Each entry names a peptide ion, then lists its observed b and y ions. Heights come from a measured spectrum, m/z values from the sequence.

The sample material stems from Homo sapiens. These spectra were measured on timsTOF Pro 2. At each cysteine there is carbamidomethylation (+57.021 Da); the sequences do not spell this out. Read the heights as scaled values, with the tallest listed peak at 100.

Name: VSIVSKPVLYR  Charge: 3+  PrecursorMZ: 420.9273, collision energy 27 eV
ion at 431.76, 51 "y7++"
ion at 451.27, 24 "y3"
ion at 481.30, 34 "y8++"
ion at 537.84, 30 "y9++"
ion at 550.33, 17 "y4"
ion at 647.39, 100 "y5"
ion at 711.44, 31 "b7"
ion at 775.48, 42 "y6"
ion at 862.51, 18 "y7"
ion at 961.58, 29 "y8"

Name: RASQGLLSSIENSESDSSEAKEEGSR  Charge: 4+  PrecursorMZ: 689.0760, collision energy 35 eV
ion at 307.17, 26 "b6++"
ion at 363.72, 35 "b7++"
ion at 443.24, 20 "b4"
ion at 448.22, 29 "y4"
ion at 500.26, 91 "b5"
ion at 540.25, 23 "y10++"
ion at 577.26, 25 "y5"
ion at 597.77, 9 "y11++"
ion at 613.34, 100 "b6"
ion at 641.28, 27 "y12++"
ion at 705.35, 34 "y6"
ion at 705.80, 31 "y13++"
ion at 726.43, 12 "b7"
ion at 749.32, 28 "y14++"
ion at 776.39, 31 "y7"
ion at 806.34, 46 "y15++"
ion at 813.46, 22 "b8"
ion at 870.86, 19 "y16++"
ion at 900.49, 44 "b9"
ion at 905.43, 22 "y8"
ion at 927.40, 32 "y17++"
ion at 970.92, 19 "y18++"
ion at 992.46, 25 "y9"
ion at 1013.57, 23 "b10"
ion at 1014.44, 18 "y19++"
ion at 1070.98, 23 "y20++"
ion at 1079.50, 16 "y10"
ion at 1142.62, 18 "b11"
ion at 1194.52, 5 "y11"
ion at 1281.56, 4 "y12"

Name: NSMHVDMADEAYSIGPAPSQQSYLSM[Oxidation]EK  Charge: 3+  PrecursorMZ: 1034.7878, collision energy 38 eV
ion at 276.16, 25 "y2"
ion at 423.19, 15 "y3"
ion at 443.68, 18 "b8++"
ion at 510.22, 41 "y4"
ion at 565.72, 19 "b10++"
ion at 569.25, 17 "b5"
ion at 601.23, 27 "b11++"
ion at 623.31, 21 "y5"
ion at 657.31, 56 "y11++"
ion at 682.77, 19 "b12++"
ion at 684.28, 24 "b6"
ion at 692.82, 20 "y12++"
ion at 726.28, 13 "b13++"
ion at 741.35, 100 "y13++"
ion at 769.86, 71 "y14++"
ion at 782.82, 15 "b14++"
ion at 786.37, 11 "y6"
ion at 811.33, 45 "b15++"
ion at 815.32, 10 "b7"
ion at 826.40, 44 "y15++"
ion at 859.86, 14 "b16++"
ion at 869.92, 16 "y16++"
ion at 873.40, 13 "y7"
ion at 886.35, 7 "b8"
ion at 895.38, 61 "b17++"
ion at 943.91, 19 "b18++"
ion at 951.45, 20 "y17++"
ion at 987.42, 19 "b19++"
ion at 1001.38, 7 "b9"
ion at 1001.46, 7 "y8"
ion at 1051.45, 14 "b20++"
ion at 1115.48, 11 "b21++"
ion at 1129.52, 18 "y9"
ion at 1130.42, 13 "b10"
ion at 1201.46, 8 "b11"
ion at 1216.55, 10 "y10"
ion at 1240.53, 8 "b23++"
ion at 1297.07, 9 "b24++"
ion at 1313.60, 15 "y11"
ion at 1364.52, 12 "b12"
ion at 1384.64, 7 "y12"
ion at 1414.10, 7 "b26++"
ion at 1451.56, 10 "b13"
ion at 1478.63, 14 "b27++"
ion at 1481.69, 6 "y13"
ion at 1538.72, 8 "y14"
ion at 1564.64, 16 "b14"
ion at 1621.66, 10 "b15"

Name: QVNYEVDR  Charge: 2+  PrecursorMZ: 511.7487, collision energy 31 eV
ion at 290.15, 50 "y2"
ion at 389.21, 41 "y3"
ion at 518.26, 100 "y4"
ion at 681.32, 80 "y5"
ion at 795.36, 91 "y6"
ion at 894.43, 52 "y7"

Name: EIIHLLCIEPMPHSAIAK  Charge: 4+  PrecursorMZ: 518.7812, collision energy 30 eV
ion at 360.23, 50 "b6++"
ion at 362.21, 100 "y7++"
ion at 440.24, 70 "b7++"
ion at 489.30, 52 "y5"
ion at 493.28, 42 "b4"
ion at 606.36, 42 "b5"
ion at 626.36, 49 "y6"
ion at 723.41, 55 "y7"
ion at 854.46, 47 "y8"
ion at 1121.60, 16 "b9"

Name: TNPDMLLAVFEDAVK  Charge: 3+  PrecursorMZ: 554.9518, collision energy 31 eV
ion at 317.22, 69 "y3"
ion at 404.22, 97 "y7++"
ion at 432.25, 76 "y4"
ion at 559.22, 71 "b5"
ion at 561.29, 93 "y5"
ion at 672.30, 60 "b6"
ion at 708.36, 69 "y6"
ion at 785.39, 79 "b7"
ion at 807.42, 100 "y7"
ion at 856.42, 55 "b8"
ion at 878.46, 76 "y8"
ion at 955.49, 14 "b9"
ion at 991.55, 70 "y9"

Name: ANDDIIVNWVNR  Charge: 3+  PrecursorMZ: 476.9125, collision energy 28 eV
ion at 289.16, 75 "y2"
ion at 388.23, 100 "y3"
ion at 416.14, 39 "b4"
ion at 529.23, 28 "b5"
ion at 574.31, 72 "y4"
ion at 688.35, 39 "y5"
ion at 787.42, 66 "y6"
ion at 900.51, 36 "y7"

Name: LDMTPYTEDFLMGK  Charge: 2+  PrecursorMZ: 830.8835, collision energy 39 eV
ion at 335.17, 30 "y3"
ion at 360.16, 58 "b3"
ion at 448.26, 74 "y4"
ion at 461.21, 100 "b4"
ion at 558.26, 27 "b5"
ion at 595.33, 42 "y5"
ion at 710.35, 34 "y6"
ion at 822.37, 8 "b7"
ion at 839.40, 42 "y7"
ion at 940.44, 38 "y8"
ion at 951.41, 11 "b8"
ion at 1103.51, 32 "y9"
ion at 1200.56, 61 "y10"
ion at 1301.61, 29 "y11"

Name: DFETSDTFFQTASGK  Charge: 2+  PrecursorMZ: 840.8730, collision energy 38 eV
ion at 263.10, 75 "b2"
ion at 291.17, 78 "y3"
ion at 362.20, 59 "y4"
ion at 392.15, 50 "b3"
ion at 463.25, 100 "y5"
ion at 493.19, 48 "b4"
ion at 580.22, 5 "b5"
ion at 738.38, 49 "y7"
ion at 796.30, 62 "b7"
ion at 885.45, 63 "y8"
ion at 943.37, 32 "b8"
ion at 986.49, 67 "y9"
ion at 1090.44, 25 "b9"
ion at 1101.52, 30 "y10"
ion at 1188.55, 30 "y11"
ion at 1289.60, 58 "y12"

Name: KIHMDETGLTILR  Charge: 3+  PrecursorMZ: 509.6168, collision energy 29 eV
ion at 502.33, 96 "y4"
ion at 513.26, 46 "b9++"
ion at 563.78, 72 "b10++"
ion at 615.42, 59 "y5"
ion at 625.31, 100 "b5"
ion at 672.44, 71 "y6"
ion at 754.36, 37 "b6"
ion at 912.42, 6 "b8"

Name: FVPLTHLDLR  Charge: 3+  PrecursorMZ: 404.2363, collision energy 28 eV
ion at 288.20, 100 "y2"
ion at 377.71, 20 "y6++"
ion at 403.23, 15 "y3"
ion at 434.26, 43 "y7++"
ion at 482.78, 9 "y8++"
ion at 516.31, 27 "y4"
ion at 653.37, 21 "y5"
ion at 754.42, 18 "y6"
ion at 867.50, 28 "y7"

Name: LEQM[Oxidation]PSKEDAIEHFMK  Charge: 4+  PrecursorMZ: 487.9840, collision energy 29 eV
ion at 278.15, 67 "y2"
ion at 371.19, 28 "b3"
ion at 402.71, 44 "y6++"
ion at 425.22, 62 "y3"
ion at 438.23, 17 "y7++"
ion at 495.74, 34 "y8++"
ion at 518.23, 38 "b4"
ion at 560.26, 41 "y9++"
ion at 562.28, 33 "y4"
ion at 624.31, 50 "y10++"
ion at 667.82, 45 "y11++"
ion at 691.32, 100 "y5"
ion at 694.32, 21 "b12++"
ion at 702.31, 11 "b6"
ion at 716.35, 64 "y12++"
ion at 789.87, 91 "y13++"
ion at 804.41, 28 "y6"
ion at 836.39, 37 "b14++"
ion at 875.44, 19 "y7"
ion at 990.47, 46 "y8"
ion at 1119.51, 42 "y9"